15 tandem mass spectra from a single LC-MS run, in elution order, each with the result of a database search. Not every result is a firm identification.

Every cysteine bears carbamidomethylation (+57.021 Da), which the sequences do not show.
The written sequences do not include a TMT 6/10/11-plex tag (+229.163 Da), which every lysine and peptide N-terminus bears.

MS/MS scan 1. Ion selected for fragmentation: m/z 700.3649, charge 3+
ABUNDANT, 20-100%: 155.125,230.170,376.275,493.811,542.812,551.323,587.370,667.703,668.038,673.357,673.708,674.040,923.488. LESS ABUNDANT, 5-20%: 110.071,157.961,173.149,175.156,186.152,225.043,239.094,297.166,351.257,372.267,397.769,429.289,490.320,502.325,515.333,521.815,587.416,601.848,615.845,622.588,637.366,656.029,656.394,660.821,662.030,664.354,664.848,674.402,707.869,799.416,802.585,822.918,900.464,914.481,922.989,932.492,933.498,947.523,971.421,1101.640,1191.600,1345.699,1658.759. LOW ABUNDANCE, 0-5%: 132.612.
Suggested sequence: KRNEDEDS[+79.9663]PNK, near certain, 99%
Theoretical neutral mass: 2098.0664 Da
Error: +3.1 ppm
Measured neutral mass: 2098.073 Da
Identified fragments: 376.275 y1; 490.320 y2; 587.370 y3; 372.267 b2++; 429.289 b3++; 493.811 b4++; 1101.640 b5; 551.323 b5++; 615.845 b6++; 1345.699 b7; 673.357 b7++; 656.394 y4-H3PO4; 900.464 y6-H3PO4; 542.812 b5-NH3++; 664.354 b7-H2O++; 664.848 b7-NH3++; 707.869 b8-H3PO4++; 667.703 parent-H3PO4+++; 230.170 tag ion; 668.038 parent-H3PO4+++ isotope

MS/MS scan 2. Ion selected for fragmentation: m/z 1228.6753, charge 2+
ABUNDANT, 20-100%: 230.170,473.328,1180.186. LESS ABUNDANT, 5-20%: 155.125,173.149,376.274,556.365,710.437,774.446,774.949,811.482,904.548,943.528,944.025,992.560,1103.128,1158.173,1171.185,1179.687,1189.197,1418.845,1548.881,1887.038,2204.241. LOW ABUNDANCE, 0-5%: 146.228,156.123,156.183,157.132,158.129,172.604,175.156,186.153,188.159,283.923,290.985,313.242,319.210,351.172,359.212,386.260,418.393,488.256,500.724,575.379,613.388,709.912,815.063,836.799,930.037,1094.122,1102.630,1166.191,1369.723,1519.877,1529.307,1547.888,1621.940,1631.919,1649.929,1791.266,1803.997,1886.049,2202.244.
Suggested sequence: EESKKEETPGT[+79.9663]PK, near certain, 98%
Theoretical neutral mass: 2455.3383 Da
Error: -0.9 ppm
Measured neutral mass: 2455.336 Da
Identified fragments: 376.274 y1; 473.328 y2; 359.212 b1; 488.256 b2; 1418.845 b6; 1547.888 b7; 774.446 b7++; 556.365 y3-H3PO4; 613.388 y4-H3PO4; 710.437 y5-H3PO4; 811.482 y6-H3PO4; 1631.919 b8-NH3; 1886.049 b11-H3PO4; 943.528 b11-H3PO4++; 1179.687 parent-H3PO4++; 230.170 tag ion; 774.949 b7++ isotope; 944.025 b11-H3PO4++ isotope; 1887.038 b11-H3PO4 isotope

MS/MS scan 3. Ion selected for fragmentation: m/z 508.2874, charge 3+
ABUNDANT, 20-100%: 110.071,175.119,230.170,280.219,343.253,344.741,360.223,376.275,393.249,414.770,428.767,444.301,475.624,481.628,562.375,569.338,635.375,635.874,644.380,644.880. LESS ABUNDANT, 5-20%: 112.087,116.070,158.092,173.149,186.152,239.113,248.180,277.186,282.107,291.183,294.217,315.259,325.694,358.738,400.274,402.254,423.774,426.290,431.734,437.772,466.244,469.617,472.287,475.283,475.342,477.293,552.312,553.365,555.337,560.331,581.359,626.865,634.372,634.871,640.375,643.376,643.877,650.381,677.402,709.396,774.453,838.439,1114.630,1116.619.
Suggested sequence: KES[+79.9663]APPSLR, very likely, 90%
Theoretical neutral mass: 1521.8322 Da
Error: +5.4 ppm
Measured neutral mass: 1521.840 Da
Identified fragments: 175.119 y1; 472.287 y4; 569.338 y5; 640.375 y6; 294.217 b1++; 358.738 b2++; 158.092 y1-NH3; 552.312 y5-NH3; 709.396 y7-H3PO4; 838.439 y8-H3PO4; 393.249 b3-H3PO4++; 428.767 b4-H3PO4++; 477.293 b5-H3PO4++; 475.624 parent-H3PO4+++; 112.087 R-NH3 immonium; 230.170 tag ion

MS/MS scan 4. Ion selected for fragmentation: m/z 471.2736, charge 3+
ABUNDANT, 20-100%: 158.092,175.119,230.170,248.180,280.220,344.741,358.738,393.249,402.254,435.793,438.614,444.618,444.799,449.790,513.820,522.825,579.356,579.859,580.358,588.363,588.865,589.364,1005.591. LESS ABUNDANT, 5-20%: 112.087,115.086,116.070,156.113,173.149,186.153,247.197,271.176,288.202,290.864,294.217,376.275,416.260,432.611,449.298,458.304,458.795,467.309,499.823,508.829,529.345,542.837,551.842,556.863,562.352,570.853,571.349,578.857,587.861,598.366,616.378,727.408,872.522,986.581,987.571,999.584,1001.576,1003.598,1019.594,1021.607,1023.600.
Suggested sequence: KES[+79.9663]IQLR, near certain, 99%
Theoretical neutral mass: 1410.8002 Da
Error: -0.8 ppm
Measured neutral mass: 1410.799 Da
Identified fragments: 175.119 y1; 288.202 y2; 416.260 y3; 529.345 y4; 294.217 b1++; 358.738 b2++; 158.092 y1-NH3; 271.176 y2-NH3; 598.366 y5-H3PO4; 727.408 y6-H3PO4; 393.249 b3-H3PO4++; 449.790 b4-H3PO4++; 513.820 b5-H3PO4++; 438.614 parent-H3PO4+++; 112.087 R-NH3 immonium; 230.170 tag ion

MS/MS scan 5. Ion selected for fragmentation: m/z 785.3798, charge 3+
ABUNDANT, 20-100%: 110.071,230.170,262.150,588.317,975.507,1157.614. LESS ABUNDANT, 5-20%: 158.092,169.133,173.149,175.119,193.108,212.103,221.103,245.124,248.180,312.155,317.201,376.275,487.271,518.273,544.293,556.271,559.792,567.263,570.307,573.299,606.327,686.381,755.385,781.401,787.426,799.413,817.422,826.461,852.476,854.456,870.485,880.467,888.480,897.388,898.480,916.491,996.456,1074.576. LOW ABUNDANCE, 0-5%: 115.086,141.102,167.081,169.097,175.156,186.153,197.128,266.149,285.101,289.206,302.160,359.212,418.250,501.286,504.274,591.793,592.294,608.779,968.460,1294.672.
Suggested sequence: STS[+79.9663]TPNVHM[+15.9949]VSTTLPVDSR, toss-up, 50%; alternatively STST[+79.9663]PNVHM[+15.9949]VSTTLPVDSR, toss-up, 45%
Measured neutral mass: 2353.118 Da
Identified fragments (first sequence): 175.119 y1; 262.150 y2; 573.299 y5; 686.381 y6; 787.426 y7; 888.480 y8; 975.507 y9; 1074.576 y10; 317.201 b1; 418.250 b2; 897.388 b6; 996.456 b7; 567.263 b8++; 158.092 y1-NH3; 245.124 y2-NH3; 556.271 y5-NH3; 1157.614 y11-CH4SO; 1294.672 y12-CH4SO; 487.271 b3-H3PO4; 588.317 b4-H3PO4; 799.413 b6-H3PO4; 898.480 b7-H3PO4; 518.273 b8-H3PO4++; 591.793 b9-H3PO4++; 289.206 a1; 968.460 a7; 169.133 int(PV-CO); 197.128 int(PV); 212.103 int(PN); 285.101 int(HM[+15.9949]); 312.155 int(PVD); 110.071 H immonium; 230.170 tag ion; 592.294 b9-H3PO4++ isotope

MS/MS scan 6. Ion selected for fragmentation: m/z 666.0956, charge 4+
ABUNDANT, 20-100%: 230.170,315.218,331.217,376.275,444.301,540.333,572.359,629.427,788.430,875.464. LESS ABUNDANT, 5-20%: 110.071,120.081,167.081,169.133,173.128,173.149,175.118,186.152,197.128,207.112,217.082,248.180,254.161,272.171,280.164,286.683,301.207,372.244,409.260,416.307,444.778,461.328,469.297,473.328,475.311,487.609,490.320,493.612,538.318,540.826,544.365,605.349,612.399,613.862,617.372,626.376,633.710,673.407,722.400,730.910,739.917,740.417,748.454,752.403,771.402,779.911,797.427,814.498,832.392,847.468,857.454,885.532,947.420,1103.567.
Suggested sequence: TLQTDSIDSFETQRT[+79.9663]PRK, very likely, 90%; alternatively TLQTDSIDSFET[+79.9663]QRTPRK, long shot, 5%
Theoretical neutral mass: 2660.3577 Da
Error: -1.6 ppm
Measured neutral mass: 2660.353 Da
Identified fragments (first sequence): 376.275 y1; 629.427 y3; 315.218 y3++; 331.217 b1; 444.301 b2; 572.359 b3; 673.407 b4; 788.430 b5; 875.464 b6; 1103.567 b8; 612.399 y3-NH3; 613.862 y8-H3PO4++; 730.910 y10-H3PO4++; 771.402 b5-NH3; 857.454 b6-H2O; 416.307 a2; 544.365 a3; 847.468 a6; 217.082 int(TD); 254.161 int(PR); 120.081 F immonium; 230.170 tag ion

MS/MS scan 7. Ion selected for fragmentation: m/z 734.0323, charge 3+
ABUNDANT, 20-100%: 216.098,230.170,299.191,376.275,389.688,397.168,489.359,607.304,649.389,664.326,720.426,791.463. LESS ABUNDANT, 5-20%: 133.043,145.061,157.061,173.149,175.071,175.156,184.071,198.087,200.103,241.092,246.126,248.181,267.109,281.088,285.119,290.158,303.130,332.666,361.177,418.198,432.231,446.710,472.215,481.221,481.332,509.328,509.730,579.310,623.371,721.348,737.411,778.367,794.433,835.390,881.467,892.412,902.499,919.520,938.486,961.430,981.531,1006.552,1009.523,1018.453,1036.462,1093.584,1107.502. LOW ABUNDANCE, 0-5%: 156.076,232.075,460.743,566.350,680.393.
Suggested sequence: S[+79.9663]PLGGGGGSGASSQAACLK, near certain, 99%
Theoretical neutral mass: 2199.0761 Da
Error: -0.5 ppm
Measured neutral mass: 2199.075 Da
Identified fragments: 376.275 y1; 489.359 y2; 649.389 y3; 720.426 y4; 791.463 y5; 919.520 y6; 1006.552 y7; 1093.584 y8; 397.168 b1; 607.304 b3; 664.326 b4; 721.348 b5; 778.367 b6; 835.390 b7; 892.412 b8; 1036.462 b10; 1107.502 b11; 902.499 y6-NH3; 509.328 b3-H3PO4; 566.350 b4-H3PO4; 623.371 b5-H3PO4; 680.393 b6-H3PO4; 737.411 b7-H3PO4; 794.433 b8-H3PO4; 881.467 b9-H3PO4; 961.430 b9-H2O; 938.486 b10-H3PO4; 1018.453 b10-H2O; 1009.523 b11-H3PO4; 579.310 a3; 145.061 int(GS); 157.061 int(SS-H2O); 175.071 int(SS); 198.087 int(SQ-H2O); 200.103 int(QA); 216.098 int(SQ); 232.075 int(AC); 285.119 int(SSQ-H2O); 303.130 int(SSQ); 133.043 C(cam) immonium; 230.170 tag ion

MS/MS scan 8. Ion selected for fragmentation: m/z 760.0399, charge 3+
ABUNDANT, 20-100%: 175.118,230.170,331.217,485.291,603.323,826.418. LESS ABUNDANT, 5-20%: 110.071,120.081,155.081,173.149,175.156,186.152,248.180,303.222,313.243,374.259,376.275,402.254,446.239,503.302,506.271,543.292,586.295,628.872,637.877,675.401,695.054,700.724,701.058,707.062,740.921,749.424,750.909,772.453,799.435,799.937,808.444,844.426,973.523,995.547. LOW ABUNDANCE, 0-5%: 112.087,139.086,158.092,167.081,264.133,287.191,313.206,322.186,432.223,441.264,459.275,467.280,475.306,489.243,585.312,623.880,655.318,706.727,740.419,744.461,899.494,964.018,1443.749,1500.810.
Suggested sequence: TAT[+79.9663]PPGYKPGS[+79.9663]PPSFR, near certain, 99%
Theoretical neutral mass: 2277.1002 Da
Error: -1.0 ppm
Measured neutral mass: 2277.098 Da
Identified fragments: 175.118 y1; 322.186 y2; 506.271 y4; 603.323 y5; 331.217 b1; 402.254 b2; 158.092 y1-NH3; 489.243 y4-NH3; 585.312 y5-H2O; 586.295 y5-NH3; 826.418 y8-H3PO4; 1500.810 y12-H3PO4; 750.909 y12-H3PO4++; 799.435 y13-H3PO4++; 485.291 b3-H3PO4; 628.872 b8-H3PO4++; 303.222 a1; 374.259 a2; 155.081 int(PG); 675.401 int(PGYK); 772.453 int(PPGYK); 112.087 R-NH3 immonium; 120.081 F immonium; 230.170 tag ion; 799.937 y13-H3PO4++ isotope

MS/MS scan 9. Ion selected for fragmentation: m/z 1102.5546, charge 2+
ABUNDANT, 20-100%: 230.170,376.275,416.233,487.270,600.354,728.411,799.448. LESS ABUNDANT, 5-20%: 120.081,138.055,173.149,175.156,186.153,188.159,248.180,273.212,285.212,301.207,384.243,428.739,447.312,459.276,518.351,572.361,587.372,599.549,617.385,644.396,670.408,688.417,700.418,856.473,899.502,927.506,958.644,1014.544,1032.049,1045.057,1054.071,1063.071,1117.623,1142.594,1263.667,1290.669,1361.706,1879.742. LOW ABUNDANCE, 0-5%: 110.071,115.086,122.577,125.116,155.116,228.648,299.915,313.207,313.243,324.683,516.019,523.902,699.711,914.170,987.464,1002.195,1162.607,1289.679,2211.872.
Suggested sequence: ADALQAGASQFETS[+79.9663]AAK, very likely, 85%; alternatively ADALQAGASQFET[+79.9663]SAAK, long shot, 10%
Theoretical neutral mass: 2203.0928 Da
Error: +0.8 ppm
Measured neutral mass: 2203.095 Da
Identified fragments (first sequence): 376.275 y1; 447.312 y2; 518.351 y3; 301.207 b1; 416.233 b2; 487.270 b3; 600.354 b4; 728.411 b5; 799.448 b6; 856.473 b7; 927.506 b8; 1014.544 b9; 1142.594 b10; 1289.679 b11; 587.372 y4-H3PO4; 688.417 y5-H3PO4; 273.212 a1; 459.276 a3; 572.361 a4; 700.418 a5; 120.081 F immonium; 230.170 tag ion

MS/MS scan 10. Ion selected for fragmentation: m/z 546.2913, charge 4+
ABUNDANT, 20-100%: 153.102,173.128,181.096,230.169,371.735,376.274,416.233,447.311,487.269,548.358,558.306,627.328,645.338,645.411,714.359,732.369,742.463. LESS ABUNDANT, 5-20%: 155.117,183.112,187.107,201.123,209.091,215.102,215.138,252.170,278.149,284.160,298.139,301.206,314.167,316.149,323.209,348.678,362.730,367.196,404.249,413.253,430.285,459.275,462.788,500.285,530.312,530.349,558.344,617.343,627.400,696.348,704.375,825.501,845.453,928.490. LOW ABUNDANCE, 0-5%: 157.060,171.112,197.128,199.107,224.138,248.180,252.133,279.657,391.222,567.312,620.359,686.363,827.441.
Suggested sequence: ADAASSLTVDVT[+79.9663]PPTAK, very likely, 95%
Theoretical neutral mass: 2181.1336 Da
Error: +1.2 ppm
Measured neutral mass: 2181.136 Da
Identified fragments: 376.274 y1; 447.311 y2; 548.358 y3; 645.411 y4; 323.209 y4++; 742.463 y5; 371.735 y5++; 301.206 b1; 416.233 b2; 487.269 b3; 558.306 b4; 645.338 b5; 732.369 b6; 845.453 b7; 430.285 y2-NH3; 530.349 y3-H2O; 627.400 y4-H2O; 362.730 y5-H2O++; 825.501 y6-H3PO4; 413.253 y6-H3PO4++; 462.788 y7-H3PO4++; 620.359 y10-H3PO4++; 627.328 b5-H2O; 714.359 b6-H2O; 827.441 b7-H2O; 928.490 b8-H2O; 459.275 a3; 530.312 a4; 617.343 a5; 704.375 a6; 171.112 int(PT-CO); 173.128 int(SL-CO); 181.096 int(PT-H2O); 183.112 int(SL-H2O); 187.107 int(VD-CO); 197.128 int(LT-H2O); 199.107 int(PT); 201.123 int(SL); 215.102 int(VD); 215.138 int(LT); 298.139 int(TVD-H2O); 314.167 int(VDV); 316.149 int(TVD); 367.196 int(PPTA); 230.169 tag ion

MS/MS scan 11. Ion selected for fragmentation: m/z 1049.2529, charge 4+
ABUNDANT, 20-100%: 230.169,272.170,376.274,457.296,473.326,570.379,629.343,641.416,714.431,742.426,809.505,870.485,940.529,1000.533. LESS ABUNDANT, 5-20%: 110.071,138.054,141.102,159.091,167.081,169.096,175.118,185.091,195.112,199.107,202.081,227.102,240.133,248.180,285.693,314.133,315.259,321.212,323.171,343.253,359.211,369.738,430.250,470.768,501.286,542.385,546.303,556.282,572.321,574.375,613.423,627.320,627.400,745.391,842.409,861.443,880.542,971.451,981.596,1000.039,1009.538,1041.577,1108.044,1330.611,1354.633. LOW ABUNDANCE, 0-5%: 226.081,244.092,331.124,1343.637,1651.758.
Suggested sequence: LNLAPAATTSNEPSGNNPPTHLSLDPTNAENTASQS[+79.9663]PR, likely, 80%; alternatively LNLAPAATTSNEPSGNNPPTHLSLDPTNAENTAS[+79.9663]QSPR, long shot, 10%
Measured neutral mass: 4192.982 Da
Identified fragments (first sequence): 175.118 y1; 272.170 y2; 343.253 b1; 457.296 b2; 570.379 b3; 641.416 b4; 809.505 b6; 880.542 b7; 981.596 b8; 556.282 y5-H3PO4; 627.320 y6-H3PO4; 842.409 y8-H3PO4; 971.451 y9-H3PO4; 1354.633 y13-H3PO4; 1108.044 y21-H3PO4++; 315.259 a1; 542.385 a3; 613.423 a4; 141.102 int(AP-CO); 167.081 int(PS-H2O); 169.096 int(AP); 185.091 int(PS); 195.112 int(PP); 199.107 int(PT); 202.081 int(SN); 226.081 int(NE-H2O); 227.102 int(EP); 240.133 int(APA); 244.092 int(NE); 314.133 int(EPS); 331.124 int(SNE); 546.303 int(PPTHL); 110.071 H immonium; 230.169 tag ion

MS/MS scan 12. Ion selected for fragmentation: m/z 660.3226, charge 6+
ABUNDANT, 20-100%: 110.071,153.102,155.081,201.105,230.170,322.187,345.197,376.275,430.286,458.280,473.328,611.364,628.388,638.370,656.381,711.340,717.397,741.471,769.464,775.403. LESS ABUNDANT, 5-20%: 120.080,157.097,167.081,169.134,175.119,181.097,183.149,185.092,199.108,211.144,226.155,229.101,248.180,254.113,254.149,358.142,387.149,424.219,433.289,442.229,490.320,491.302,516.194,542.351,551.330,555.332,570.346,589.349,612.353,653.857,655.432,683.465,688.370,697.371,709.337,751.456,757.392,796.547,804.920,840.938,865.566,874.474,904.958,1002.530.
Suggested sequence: DLPTIPGVTSPSSDEPPMEASQSHLRNS[+79.9663]PEDK, very likely, 90%
Theoretical neutral mass: 3955.8916 Da
Error: +0.1 ppm
Measured neutral mass: 3955.892 Da
Identified fragments: 376.275 y1; 491.302 y2; 717.397 y4; 345.197 b1; 458.280 b2; 555.332 b3; 656.381 b4; 769.464 b5; 653.857 y9-H3PO4++; 697.371 y10-H3PO4++; 804.920 y12-H3PO4++; 904.958 y14-H3PO4++; 638.370 b4-H2O; 751.456 b5-H2O; 430.286 a2; 628.388 a4; 741.471 a5; 155.081 int(PG); 157.097 int(GV); 167.081 int(SP-H2O); 181.097 int(PT-H2O); 183.149 int(LP-CO); 185.092 int(SP); 199.108 int(PT); 201.105 int(PM-CO); 211.144 int(LP); 229.101 int(PM); 254.149 int(PGV); 358.142 int(PME); 387.149 int(PSSD); 442.229 int(PGVTS); 516.194 int(PSSDE); 110.071 H immonium; 230.170 tag ion

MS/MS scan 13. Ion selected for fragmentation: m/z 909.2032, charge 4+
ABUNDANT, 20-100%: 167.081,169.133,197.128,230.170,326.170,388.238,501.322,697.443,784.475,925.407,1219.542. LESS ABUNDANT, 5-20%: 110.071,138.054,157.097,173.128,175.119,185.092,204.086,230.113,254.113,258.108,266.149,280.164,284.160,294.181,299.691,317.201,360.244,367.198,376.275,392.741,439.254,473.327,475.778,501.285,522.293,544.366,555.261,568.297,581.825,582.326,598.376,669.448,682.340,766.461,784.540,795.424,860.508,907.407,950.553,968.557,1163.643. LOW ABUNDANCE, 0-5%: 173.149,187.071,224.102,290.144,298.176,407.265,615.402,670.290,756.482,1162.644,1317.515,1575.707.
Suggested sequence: SALPVSPSISSAPVPVEIENLPQS[+79.9663]PGTDQHDR, very likely, 90%
Theoretical neutral mass: 3632.7926 Da
Error: -2.5 ppm
Measured neutral mass: 3632.784 Da
Identified fragments: 175.119 y1; 290.144 y2; 555.261 y4; 670.290 y5; 224.102 y5+++; 925.407 y8; 1317.515 y11; 317.201 b1; 388.238 b2; 501.322 b3; 598.376 b4; 697.443 b5; 784.475 b6; 968.557 b8; 907.407 y8-H2O; 1219.542 y11-H3PO4; 1575.707 y14-H3PO4; 766.461 b6-H2O; 950.553 b8-H2O; 360.244 a2; 473.327 a3; 669.448 a5; 756.482 a6; 157.097 int(SP-CO); 167.081 int(SP-H2O); 169.133 int(PV-CO); 185.092 int(SP); 197.128 int(PV); 266.149 int(PVS-H2O); 280.164 int(PSI-H2O); 284.160 int(PVS); 294.181 int(PVP); 298.176 int(PSI); 326.170 int(PVE); 439.254 int(PVEI); 522.293 int(PVPVE); 568.297 int(PVEIE); 682.340 int(PVEIEN); 110.071 H immonium; 230.170 tag ion

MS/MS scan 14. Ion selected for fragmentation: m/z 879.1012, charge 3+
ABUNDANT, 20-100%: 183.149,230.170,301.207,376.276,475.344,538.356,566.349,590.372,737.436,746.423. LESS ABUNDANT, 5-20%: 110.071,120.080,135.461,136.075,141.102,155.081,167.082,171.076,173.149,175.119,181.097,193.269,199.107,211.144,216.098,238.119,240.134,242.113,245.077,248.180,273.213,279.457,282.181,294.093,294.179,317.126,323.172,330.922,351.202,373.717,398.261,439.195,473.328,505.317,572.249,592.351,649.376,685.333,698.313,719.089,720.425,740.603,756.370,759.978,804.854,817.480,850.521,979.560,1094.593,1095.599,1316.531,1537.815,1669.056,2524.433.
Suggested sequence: APPAPGPAS[+79.9663]GGSGEVDELFDVK, likely, 70%; alternatively APPAPGPASGGS[+79.9663]GEVDELFDVK, long shot, 15%
Measured neutral mass: 2634.282 Da
Identified fragments (first sequence): 376.276 y1; 475.344 y2; 590.372 y3; 737.436 y4; 850.521 y5; 979.560 y6; 1094.593 y7; 301.207 b1; 398.261 b2; 566.349 b4; 720.425 b6; 817.480 b7; 273.213 a1; 538.356 a4; 323.172 int(PAPG); 120.080 F immonium; 230.170 tag ion; 1095.599 y7 isotope

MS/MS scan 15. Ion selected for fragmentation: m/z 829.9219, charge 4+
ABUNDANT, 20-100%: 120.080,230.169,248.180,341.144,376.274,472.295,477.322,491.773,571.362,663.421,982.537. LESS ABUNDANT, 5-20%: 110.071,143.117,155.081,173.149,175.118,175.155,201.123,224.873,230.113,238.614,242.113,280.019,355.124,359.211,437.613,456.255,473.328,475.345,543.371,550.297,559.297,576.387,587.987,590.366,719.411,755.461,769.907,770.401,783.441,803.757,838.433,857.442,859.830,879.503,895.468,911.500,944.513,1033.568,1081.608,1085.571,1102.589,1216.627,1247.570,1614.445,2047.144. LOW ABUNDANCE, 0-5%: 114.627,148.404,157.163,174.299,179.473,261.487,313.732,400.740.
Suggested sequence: ELVPDQAVISDSTFSLANS[+79.9663]PGSESVTK, very likely, 90%
Theoretical neutral mass: 3315.6529 Da
Error: +1.7 ppm
Measured neutral mass: 3315.658 Da
Identified fragments: 376.274 y1; 477.322 y2; 576.387 y3; 663.421 y4; 1033.568 y8; 359.211 b1; 472.295 b2; 571.362 b3; 783.441 b5; 911.500 b6; 982.537 b7; 1081.608 b8; 1102.589 y9-H3PO4; 1216.627 y10-H3PO4; 543.371 a3; 155.081 int(PG); 201.123 int(IS); 242.113 int(PGS); 341.144 int(PDQ); 120.080 F immonium; 230.169 tag ion

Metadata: Sample species: Homo sapiens. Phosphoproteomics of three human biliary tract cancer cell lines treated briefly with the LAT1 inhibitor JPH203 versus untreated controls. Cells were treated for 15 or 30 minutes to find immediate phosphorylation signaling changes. The sample: material: biliary tract cancer cells; strain: KKU-100; time: 15 min; extract: Fe(III)-IMAC phosphopeptide enrichment. Proteins were cut into peptides with trypsin. Analysis was carried out on Q Exactive.